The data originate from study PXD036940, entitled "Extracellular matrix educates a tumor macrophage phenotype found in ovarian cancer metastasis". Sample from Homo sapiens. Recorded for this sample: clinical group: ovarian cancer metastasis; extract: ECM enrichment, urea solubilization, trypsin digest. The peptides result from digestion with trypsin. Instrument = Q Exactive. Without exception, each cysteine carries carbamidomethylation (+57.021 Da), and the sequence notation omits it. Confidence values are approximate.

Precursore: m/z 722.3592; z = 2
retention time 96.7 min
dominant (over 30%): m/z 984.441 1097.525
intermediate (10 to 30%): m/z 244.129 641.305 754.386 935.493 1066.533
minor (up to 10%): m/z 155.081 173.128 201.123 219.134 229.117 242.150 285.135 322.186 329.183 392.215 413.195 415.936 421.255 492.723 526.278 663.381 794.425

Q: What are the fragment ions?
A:
mz,ion
219.134,y2
285.135,b2
413.195,b3
526.278,b4
641.305,b5
754.386,b6
984.441,b8
492.723,b8^2
1097.525,b9
201.123,y2-18
329.183,y3-18
229.117,internal LD
242.150,internal QL

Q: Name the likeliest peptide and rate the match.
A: FHQLDIDDLQSI (confidence 99%)

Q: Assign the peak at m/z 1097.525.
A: The identity of the m/z 1097.525 peak is b9: the first 9 residues (FHQLDIDDL), charge 1+.